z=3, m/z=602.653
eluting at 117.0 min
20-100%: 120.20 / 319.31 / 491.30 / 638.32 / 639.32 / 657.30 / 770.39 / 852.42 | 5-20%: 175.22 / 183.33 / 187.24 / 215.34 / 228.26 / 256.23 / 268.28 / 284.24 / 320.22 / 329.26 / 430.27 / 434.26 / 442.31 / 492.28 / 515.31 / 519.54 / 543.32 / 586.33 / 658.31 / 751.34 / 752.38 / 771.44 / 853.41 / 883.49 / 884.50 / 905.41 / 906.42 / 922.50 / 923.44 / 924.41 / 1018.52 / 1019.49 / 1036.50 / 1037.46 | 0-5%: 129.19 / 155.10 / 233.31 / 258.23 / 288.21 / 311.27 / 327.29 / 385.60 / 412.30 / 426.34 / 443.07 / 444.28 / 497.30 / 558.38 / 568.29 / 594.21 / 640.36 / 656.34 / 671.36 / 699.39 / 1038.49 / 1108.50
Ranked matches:
  AGVTDAAALLATLFGDSGR, probability 0.99
Elemental formula: C78H128N22O27 | Theoretical neutral mass: 1804.9319 Da | Bond coverage: 16 of 18 | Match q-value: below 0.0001 | Neutral mass: 1804.937 Da | Order taken from the database: A1-G2, S17-G18
Ions assigned:
ion	m/z
y1	175.22
y3	319.31
y4	434.26
y5	491.30
y6	638.32
y7	751.34
y8	852.42
y9	923.44
y10	1036.50
b2	129.19
b3	228.26
b4	329.26
b5	444.28
b6	515.31
b7	586.33
b8	657.30
b9	770.39
b10	883.49
b10(2+)	442.31
y10-H2O	1018.52
b4-H2O	311.27
b6-H2O	497.30
b7-H2O	568.29
imm F	120.20
y5 iso1	492.28
y6 iso1	639.32
b8 iso1	658.31
b9 iso1	771.44
y8 iso1	853.41
y9 iso1	924.41

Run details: The material is from Salmonella phage SPN3US. Conditions of this sample: material: cells; medium: M9CA medium with glucose. Peptides were generated by digestion with trypsin. MS/MS acquired on Orbitrap Fusion Lumos. The fragment scans are low resolution (about ±0.5 m/z).